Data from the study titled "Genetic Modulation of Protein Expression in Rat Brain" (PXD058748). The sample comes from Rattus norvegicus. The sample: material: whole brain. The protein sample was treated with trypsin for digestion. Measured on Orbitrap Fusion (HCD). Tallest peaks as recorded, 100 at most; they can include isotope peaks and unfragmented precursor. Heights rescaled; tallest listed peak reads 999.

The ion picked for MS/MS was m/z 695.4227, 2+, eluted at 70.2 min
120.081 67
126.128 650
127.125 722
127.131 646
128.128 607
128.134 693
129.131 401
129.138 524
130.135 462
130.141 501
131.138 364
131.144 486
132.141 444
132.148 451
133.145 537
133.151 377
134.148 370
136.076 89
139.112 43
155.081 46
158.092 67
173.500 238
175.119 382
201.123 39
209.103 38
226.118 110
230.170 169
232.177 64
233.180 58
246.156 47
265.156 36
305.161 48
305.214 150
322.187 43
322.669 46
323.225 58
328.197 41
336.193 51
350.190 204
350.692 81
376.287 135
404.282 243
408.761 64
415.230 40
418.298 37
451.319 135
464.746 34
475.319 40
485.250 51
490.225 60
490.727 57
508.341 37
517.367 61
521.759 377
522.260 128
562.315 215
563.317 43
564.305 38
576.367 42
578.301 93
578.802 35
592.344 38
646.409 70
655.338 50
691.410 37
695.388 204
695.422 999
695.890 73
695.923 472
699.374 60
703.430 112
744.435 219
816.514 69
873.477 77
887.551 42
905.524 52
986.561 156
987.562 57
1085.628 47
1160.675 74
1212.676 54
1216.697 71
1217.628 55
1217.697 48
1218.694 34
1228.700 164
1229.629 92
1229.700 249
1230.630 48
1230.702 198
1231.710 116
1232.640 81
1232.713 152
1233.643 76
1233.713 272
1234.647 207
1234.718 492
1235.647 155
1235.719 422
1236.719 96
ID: (tmtpro)-VLEGLAASGLR
Posterior probability: 0.99
Alternatives: none in contention
Elemental formula: C55[13C]7H109N15[15N]2O18 | Backbone bonds with an ion: 7 of 10 | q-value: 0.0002 | Taxon: Rattus norvegicus | Neutral mass: 1388.831 Da
Annotation:
- 175.119: y1
- 744.435: y8
- 873.477: y9
- 986.561: y10
- 404.282: b1
- 517.367: b2
- 646.409: b3
- 703.430: b4
- 816.514: b5
- 887.551: b6
- 158.092: y1-17
- 328.197: y3-17
- 415.230: y4-17
- 376.287: a1
- 695.422: p(2+)
- 305.214: intact tag
- 126.128: reporter
- 127.125: reporter
- 127.131: reporter
- 128.128: reporter
- 128.134: reporter
- 129.131: reporter
- 129.138: reporter
- 130.135: reporter
- 130.141: reporter
- 131.138: reporter
- 131.144: reporter
- 132.141: reporter
- 132.148: reporter
- 133.145: reporter
- 133.151: reporter
- 134.148: reporter
- 695.923: p(2+) isotope
- 987.562: y10 isotope